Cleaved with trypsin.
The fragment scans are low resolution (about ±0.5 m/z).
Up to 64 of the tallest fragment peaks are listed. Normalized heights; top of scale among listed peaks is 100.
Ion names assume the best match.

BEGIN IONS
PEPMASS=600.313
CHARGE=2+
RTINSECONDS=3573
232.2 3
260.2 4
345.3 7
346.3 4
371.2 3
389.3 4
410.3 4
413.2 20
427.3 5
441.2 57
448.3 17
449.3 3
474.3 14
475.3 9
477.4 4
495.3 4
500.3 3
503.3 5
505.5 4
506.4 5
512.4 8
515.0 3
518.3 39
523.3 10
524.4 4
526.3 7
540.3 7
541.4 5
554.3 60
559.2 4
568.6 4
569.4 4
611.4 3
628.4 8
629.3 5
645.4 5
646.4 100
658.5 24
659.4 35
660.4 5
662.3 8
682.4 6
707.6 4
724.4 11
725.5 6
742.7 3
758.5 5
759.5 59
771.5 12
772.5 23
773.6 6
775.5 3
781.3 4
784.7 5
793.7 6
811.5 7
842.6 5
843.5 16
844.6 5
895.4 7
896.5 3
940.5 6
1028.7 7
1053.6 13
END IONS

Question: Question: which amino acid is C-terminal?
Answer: Lysine, written K.

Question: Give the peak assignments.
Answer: 260.2 (y2 +LK); 389.3 (y3 +E); 518.3 (y4 +E); 646.4 (y5 +Q); 759.5 (y6 +L); 441.2 (b4); 554.3 (b5 +L); 682.4 (b6 +Q); 811.5 (b7 +E); 940.5 (b8 +E); 1053.6 (b9 +L); 500.3 (y4-H2O); 628.4 (y5-H2O); 413.2 (a4); 526.3 (a5)

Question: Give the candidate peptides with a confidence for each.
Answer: (pyro)-QTDLLQEELK
ID confidence: very strong
Other possibilities: none in contention

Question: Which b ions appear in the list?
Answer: b4, b5, b6, b7, b8 and b9.